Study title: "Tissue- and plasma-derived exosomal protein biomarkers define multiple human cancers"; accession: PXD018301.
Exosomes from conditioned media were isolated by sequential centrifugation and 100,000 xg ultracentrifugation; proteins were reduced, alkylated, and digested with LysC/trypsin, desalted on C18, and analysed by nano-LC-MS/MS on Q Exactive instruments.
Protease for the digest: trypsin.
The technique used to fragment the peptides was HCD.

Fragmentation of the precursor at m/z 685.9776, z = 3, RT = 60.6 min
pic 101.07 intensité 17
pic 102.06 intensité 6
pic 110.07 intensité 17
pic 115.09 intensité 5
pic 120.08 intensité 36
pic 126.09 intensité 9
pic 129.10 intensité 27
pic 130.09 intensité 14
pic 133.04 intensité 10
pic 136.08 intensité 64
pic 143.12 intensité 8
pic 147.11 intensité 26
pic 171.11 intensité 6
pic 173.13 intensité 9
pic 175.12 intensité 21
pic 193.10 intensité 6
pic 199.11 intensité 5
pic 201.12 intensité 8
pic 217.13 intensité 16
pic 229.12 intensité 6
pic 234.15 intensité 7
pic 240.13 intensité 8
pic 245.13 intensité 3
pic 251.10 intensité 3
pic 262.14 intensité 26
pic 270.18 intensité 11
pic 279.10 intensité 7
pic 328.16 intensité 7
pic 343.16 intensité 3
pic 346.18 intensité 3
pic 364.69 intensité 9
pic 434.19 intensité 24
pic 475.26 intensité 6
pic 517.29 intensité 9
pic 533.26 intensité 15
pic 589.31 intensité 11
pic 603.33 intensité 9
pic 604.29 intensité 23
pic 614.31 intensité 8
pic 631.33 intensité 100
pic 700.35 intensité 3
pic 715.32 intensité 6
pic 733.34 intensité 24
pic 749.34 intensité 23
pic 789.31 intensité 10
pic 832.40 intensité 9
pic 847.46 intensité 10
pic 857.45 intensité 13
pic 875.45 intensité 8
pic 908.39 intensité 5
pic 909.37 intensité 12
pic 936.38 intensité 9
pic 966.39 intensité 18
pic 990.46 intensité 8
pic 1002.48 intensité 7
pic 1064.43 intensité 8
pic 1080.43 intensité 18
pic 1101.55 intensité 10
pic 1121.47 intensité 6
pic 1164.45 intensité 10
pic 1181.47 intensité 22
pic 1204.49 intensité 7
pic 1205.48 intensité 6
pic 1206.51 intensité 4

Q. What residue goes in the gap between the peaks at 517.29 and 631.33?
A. The peaks are 114.04 apart, matching asparagine (N) with residue mass 114.04.

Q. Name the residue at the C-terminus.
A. Arginine, written R.

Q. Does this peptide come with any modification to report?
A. Yes. On the peptide: carbamidomethylation on C12 and carbamidomethylation on C13.

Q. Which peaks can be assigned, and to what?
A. 175.12 y1+ +R | 475.26 y4+ +NVS | 589.31 y5+ +N | 749.34 y6+ +C[Carbamidomethyl] | 909.37 y7+ +C[Carbamidomethyl] | 966.39 y8+ +G | 1080.43 y9+ +N | 1181.47 y10+ +T | 517.29 b5+ | 631.33 b6+ +N | 364.69 b7++ +P | 875.45 b8+ +F | 1164.45 y10-NH3+ | 614.31 b6-NH3+ | 857.45 b8-H2O+ | 603.33 a6+ | 847.46 a8+ | 328.16 internal NNV | 346.18 internal PFT | 120.08 F immonium | 133.04 C(cam) immonium

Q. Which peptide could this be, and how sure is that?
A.
1. FRGGVNPFTNGC[Carbamidomethyl]C[Carbamidomethyl]NNVSR, probability 99%

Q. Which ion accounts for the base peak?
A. m/z 631.33: b6+, the first 6 residues (FRGGVN), charge 1+.

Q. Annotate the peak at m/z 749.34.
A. m/z 749.34: y6+, the last 6 residues (CNNVSR), charge 1+.